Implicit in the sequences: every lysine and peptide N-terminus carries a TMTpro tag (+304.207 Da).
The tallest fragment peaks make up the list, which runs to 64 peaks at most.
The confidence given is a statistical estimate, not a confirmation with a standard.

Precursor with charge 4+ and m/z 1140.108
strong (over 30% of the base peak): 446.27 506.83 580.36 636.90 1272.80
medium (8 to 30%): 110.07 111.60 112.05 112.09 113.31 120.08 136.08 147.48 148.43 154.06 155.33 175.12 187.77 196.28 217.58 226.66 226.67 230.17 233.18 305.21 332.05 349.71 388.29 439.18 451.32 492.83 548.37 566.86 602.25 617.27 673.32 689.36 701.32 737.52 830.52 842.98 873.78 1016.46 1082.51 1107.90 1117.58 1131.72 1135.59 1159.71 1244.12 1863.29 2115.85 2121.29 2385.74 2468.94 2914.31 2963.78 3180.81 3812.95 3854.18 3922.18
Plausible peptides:
1. KAGFFLPPDEYVVTDPEQEKNFGFSLQDALSR (prob. 90%)
Mods: only the fixed ones; Molecular formula: C191[13C]21H321N43[15N]6O61; Monoisotopic mass: 4556.4049 Da; Backbone bonds with an ion: 8 of 31; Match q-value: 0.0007; Protein: Mediator of DNA damage checkpoint protein 1 (MDC1, Q14676); Organism: Homo sapiens; Precursor neutral mass: 4556.403 Da
Annotated peaks: 112.09 = imm R-NH3 | 120.08 = imm F | 136.08 = imm Y | 175.12 = y1 | 305.21 = tag ion | 439.18 = internal PPDE | 446.27 = y4 | 506.83 = b4²⁺ | 580.36 = b5²⁺ | 602.25 = internal PPDEY | 636.90 = b6²⁺ | 689.36 = y6 | 701.32 = internal PPDEYV | 737.52 = b1 | 1131.72 = a5 | 1135.59 = y17²⁺ | 1159.71 = b5 | 1272.80 = b6

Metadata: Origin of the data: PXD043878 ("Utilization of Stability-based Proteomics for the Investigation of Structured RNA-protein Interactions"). Sample origin: Homo sapiens. Recorded for this sample: strain: LNCaP; material: nuclear lysate. Protease: trypsin. Instrument and fragmentation method: Orbitrap Exploris 480, HCD.